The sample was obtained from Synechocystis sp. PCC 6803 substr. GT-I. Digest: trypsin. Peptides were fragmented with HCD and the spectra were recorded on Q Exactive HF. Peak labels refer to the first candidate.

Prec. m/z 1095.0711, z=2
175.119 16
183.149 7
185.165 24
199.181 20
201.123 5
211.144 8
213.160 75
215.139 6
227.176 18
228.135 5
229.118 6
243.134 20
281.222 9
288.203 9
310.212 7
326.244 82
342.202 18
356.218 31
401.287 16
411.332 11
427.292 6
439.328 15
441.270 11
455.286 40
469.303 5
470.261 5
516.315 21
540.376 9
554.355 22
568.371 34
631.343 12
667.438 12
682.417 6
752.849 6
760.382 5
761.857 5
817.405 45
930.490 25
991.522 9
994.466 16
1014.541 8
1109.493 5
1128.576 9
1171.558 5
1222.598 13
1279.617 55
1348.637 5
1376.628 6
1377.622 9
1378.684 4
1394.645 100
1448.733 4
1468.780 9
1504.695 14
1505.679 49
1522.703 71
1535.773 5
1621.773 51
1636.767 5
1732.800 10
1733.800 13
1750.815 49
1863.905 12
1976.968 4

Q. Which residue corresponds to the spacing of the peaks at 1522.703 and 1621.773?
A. The separation is 99.070, consistent with valine (V) at residue mass 99.068.

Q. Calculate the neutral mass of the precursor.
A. Neutral mass: 2188.128 Da; formula: (m/z − 1.00728) × 2.

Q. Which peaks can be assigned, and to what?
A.
- y1 +R, 175.119
- y2 +I, 288.203
- y3 +I, 401.287
- y4 +D, 516.315
- y5 +D, 631.343
- y6 +E, 760.382
- y7 +G, 817.405
- y8 +L, 930.490
- y10 +EY, 1222.598
- y11 +G, 1279.617
- y12 +N(deam), 1394.645
- y13 +Q, 1522.703
- y13^2, 761.857
- y14 +V, 1621.773
- y15 +E, 1750.815
- y16 +I, 1863.905
- y17 +L, 1976.968
- b2 +LV, 213.160
- b3 +L, 326.244
- b4 +I, 439.328
- b5 +E, 568.371
- b6 +V, 667.438
- y12-18, 1376.628
- y12-17, 1377.622
- y13-18, 1504.695
- y13-17, 1505.679
- y13-18^2, 752.849
- y15-18, 1732.800
- y15-17, 1733.800
- a2, 185.165
- a4, 411.332
- a5, 540.376
- int. LI-28, 199.181
- int. EV-28, 201.123
- int. IE-28, 215.139
- int. LI, 227.176
- int. VQ, 228.135
- int. EV, 229.118
- int. IE, 243.134
- int. IEV, 342.202
- int. LIE, 356.218
- int. VLIE, 455.286
- int. IEVQ, 470.261

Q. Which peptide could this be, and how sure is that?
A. LVLIEVQN(deam)GEYLGEDDIIR
Match confidence: very high, 99%
Other contenders: none in contention